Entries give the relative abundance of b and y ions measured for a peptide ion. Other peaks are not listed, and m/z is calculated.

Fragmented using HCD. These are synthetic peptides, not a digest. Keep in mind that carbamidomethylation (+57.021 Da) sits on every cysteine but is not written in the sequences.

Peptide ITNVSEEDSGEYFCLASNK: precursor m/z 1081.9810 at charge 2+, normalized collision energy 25
147.113	5	y1
215.139	7	b2
261.156	13	y2
329.182	42	b3
348.188	43	y3
419.225	49	y4
428.250	34	b4
515.282	8	b5
532.309	17	y5
644.325	9	b6
692.340	38	y6
773.368	11	b7
839.408	28	y7
888.395	11	b8
917.894	4	y16++
974.915	15	y17++
975.427	11	b9
1002.471	36	y8
1025.439	4	y18++
1032.448	4	b10
1131.514	11	y9
1161.491	9	b11
1188.535	34	y10
1275.567	39	y11
1324.554	7	b12
1390.594	48	y12
1471.622	6	b13
1519.637	49	y13
1631.653	6	b14
1648.680	36	y14
1735.712	100	y15
1744.737	4	b15
1815.774	9	b16
1834.780	10	y16

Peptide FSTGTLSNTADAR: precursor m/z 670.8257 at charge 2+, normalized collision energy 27
175.119	4	y1
235.108	18	b2
246.156	40	y2
336.155	2	b3
361.183	8	y3
367.675	1	y7++
393.177	3	b4
424.217	8	y8++
432.220	9	y4
474.741	3	y9++
494.225	9	b5
503.252	3	y10++
533.268	13	y5
553.775	31	y11++
597.291	9	y12++
607.309	6	b6
647.311	30	y6
694.341	2	b7
734.343	100	y7
808.384	1	b8
847.427	50	y8
909.431	1	b9
948.474	21	y9
980.468	1	b10
1005.496	36	y10
1095.495	3	b11
1106.544	22	y11
1193.576	6	y12

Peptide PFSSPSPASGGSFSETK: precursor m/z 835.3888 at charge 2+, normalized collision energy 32
147.113	13	y1
245.128	57	b2
248.160	25	y2
332.160	39	b3
419.193	23	b4
464.235	10	y4
534.254	27	y11++
603.277	7	b6
611.304	8	y5
626.296	4	y13++
669.812	6	y14++
698.336	7	y6
755.357	6	y7
771.367	5	b8
812.378	23	y8
899.411	25	y9
970.448	8	y10
1067.500	86	y11
1154.532	21	y12
1251.585	100	y13
1338.617	19	y14
1425.649	32	y15
1572.718	6	y16

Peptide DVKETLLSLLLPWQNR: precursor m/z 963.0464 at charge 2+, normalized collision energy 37
175.119	99	y1
289.162	14	y2
700.353	100	y5
813.437	34	y6
926.521	40	y7
1039.605	36	y8
1126.637	81	y9
1239.721	74	y10
1352.805	31	y11
1453.853	42	y12
1582.895	12	y13